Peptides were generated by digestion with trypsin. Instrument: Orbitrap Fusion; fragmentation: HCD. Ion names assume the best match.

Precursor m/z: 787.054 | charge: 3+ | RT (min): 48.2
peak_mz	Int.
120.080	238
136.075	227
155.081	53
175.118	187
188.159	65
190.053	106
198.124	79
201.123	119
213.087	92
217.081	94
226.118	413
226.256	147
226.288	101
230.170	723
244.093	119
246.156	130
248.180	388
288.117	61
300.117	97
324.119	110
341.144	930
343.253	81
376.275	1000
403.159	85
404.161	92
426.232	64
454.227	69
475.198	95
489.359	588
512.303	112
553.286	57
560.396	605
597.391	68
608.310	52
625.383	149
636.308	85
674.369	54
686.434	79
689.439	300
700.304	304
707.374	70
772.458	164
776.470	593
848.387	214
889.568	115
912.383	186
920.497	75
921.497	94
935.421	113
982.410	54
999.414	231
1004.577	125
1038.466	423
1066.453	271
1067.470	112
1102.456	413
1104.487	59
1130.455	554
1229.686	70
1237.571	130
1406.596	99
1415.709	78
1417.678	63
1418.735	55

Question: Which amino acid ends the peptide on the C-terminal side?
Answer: K = lysine.

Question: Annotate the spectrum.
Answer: 376.275 y1 | 341.144 internal QPD | 230.170 cleaved tag | 560.396 y3 | 776.470 y5 | 489.359 y2 | 1130.455 b9 | 1102.456 a9 | 700.304 b5 | 689.439 y4 | 1066.453 b9-64 | 999.414 b8 | 848.387 b7-64 | 912.383 b7 | 1004.577 y7 | 935.421 b8-64 | 190.053 b1 | 1406.596 b12-64 | 300.117 internal PDS | 475.198 b3 | 636.308 b5-64 | 1229.686 y9 | 454.227 internal PQDL | 288.117 internal SEA

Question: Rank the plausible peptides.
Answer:
1. (+42.01)-M(+15.99)ERPQPDSMPQDLSEALK(+229.16) (99%)

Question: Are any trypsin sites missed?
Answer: None were missed.

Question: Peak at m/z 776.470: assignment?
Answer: Assignment for m/z 776.470: y5, i.e. the last 5 residues (SEALK), charge 1+.